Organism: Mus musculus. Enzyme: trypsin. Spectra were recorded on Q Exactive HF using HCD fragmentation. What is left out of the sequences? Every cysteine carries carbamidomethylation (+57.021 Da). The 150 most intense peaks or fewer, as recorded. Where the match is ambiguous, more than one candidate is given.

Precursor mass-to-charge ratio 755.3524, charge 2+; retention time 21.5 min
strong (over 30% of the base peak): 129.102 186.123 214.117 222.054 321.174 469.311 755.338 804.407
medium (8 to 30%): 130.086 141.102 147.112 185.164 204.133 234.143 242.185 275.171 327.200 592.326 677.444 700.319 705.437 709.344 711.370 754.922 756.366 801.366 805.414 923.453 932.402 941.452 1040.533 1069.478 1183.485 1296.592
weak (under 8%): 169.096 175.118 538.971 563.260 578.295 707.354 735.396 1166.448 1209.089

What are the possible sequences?
NVLNHMTHCQAGK, very high, 99%

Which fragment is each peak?
147.112 (y1), 204.133 (y2), 275.171 (y3), 563.260 (y5), 700.319 (y6), 801.366 (y7), 932.402 (y8), 1069.478 (y9), 1296.592 (y11), 214.117 (b2), 327.200 (b3), 709.344 (b6), 129.102 (y1-H2O), 130.086 (y1-NH3), 186.123 (a2)
Probably mixed in: VLKQVHPDTGISSK [z=2] - 234.143 (y2), 321.174 (y3), 469.311 (b4), 592.326 (y6), 705.437 (b6), 707.354 (y7), 804.407 (y8), 1040.533 (y10)